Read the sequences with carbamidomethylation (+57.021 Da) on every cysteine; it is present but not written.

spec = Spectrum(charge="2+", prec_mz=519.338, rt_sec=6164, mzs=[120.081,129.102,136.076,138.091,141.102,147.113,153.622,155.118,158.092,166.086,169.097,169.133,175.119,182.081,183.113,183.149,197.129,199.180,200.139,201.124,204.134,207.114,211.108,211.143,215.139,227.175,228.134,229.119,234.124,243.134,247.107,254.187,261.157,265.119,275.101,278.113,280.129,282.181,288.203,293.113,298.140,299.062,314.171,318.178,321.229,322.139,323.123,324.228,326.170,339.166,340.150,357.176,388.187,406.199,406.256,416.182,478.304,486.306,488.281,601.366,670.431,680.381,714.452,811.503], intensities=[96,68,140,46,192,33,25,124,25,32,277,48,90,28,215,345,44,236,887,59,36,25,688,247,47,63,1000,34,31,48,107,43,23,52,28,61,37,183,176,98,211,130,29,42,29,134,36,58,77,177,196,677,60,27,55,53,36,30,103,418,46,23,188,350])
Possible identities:
* IIPLLAELR (confidence 0.99)
Mods: none
Elemental formula: C49H88N12O12
Intensity explained: 19%
Bond coverage: 6 of 8
Measured neutral mass: 1036.661 Da
Assignments: 175.119 is y1 | 288.203 is y2 | 488.281 is y4 | 601.366 is y5 | 714.452 is y6 | 811.503 is y7 | 406.256 is y7(2+) | 227.175 is b2 | 324.228 is b3 | 158.092 is y1-NH3 | 199.180 is a2

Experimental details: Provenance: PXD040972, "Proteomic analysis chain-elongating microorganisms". A chain-elongating enrichment culture dominated by Clostridium kluyveri was grown in batch bioreactors with ethanol as the only substrate (or with added acetate or butyrate) to test whether the catabolic stoichiometry shifts, for example to direct ethanol-to-hexanoate conversion. Whole-cell shotgun proteomics compared biomass from the inoculum with samples taken at the start of later metabolic phases of the ethanol-only batch, each injected in technical replicate. The sample: organism: Clostridium kluyveri-dominated enrichment culture; material: cell pellet; medium: mineral medium. Digest: trypsin. Instrument: Q Exactive (fragmentation by HCD).